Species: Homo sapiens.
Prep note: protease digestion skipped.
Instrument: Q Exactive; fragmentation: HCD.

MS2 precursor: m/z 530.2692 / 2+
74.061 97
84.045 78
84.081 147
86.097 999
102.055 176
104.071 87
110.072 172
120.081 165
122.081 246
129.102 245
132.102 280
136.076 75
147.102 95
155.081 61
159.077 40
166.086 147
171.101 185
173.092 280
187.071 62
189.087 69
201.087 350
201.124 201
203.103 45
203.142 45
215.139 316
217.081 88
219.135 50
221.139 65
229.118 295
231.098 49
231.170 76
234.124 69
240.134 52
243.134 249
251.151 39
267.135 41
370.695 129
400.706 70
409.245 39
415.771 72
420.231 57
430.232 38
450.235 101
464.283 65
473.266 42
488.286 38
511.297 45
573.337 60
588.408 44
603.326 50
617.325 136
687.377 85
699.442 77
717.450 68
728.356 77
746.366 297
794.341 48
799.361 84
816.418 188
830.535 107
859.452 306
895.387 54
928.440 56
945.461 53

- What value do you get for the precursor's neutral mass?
  In daltons, 1058.524, from (m/z − 1.00728) × 2.

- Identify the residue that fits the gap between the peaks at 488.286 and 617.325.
  The difference is 129.039, which corresponds to glutamate (E), residue mass 129.043.

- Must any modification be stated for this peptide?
  None.

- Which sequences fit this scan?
  AEIEEREAL [95%]

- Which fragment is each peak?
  {"y1": 132.102, "y2": 203.142, "y4": 488.286, "y5": 617.325, "y6": 746.366, "y7": 859.452, "y7^2": 430.232, "b2": 201.087, "b6": 728.356, "b8": 928.440, "a2": 173.092, "imm(E-18)": 84.045, "imm(L/I)": 86.097, "imm(E)": 102.055}

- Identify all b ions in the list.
  b2, b6 and b8.

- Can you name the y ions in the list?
  y1, y2, y4, y5, y6 and y7.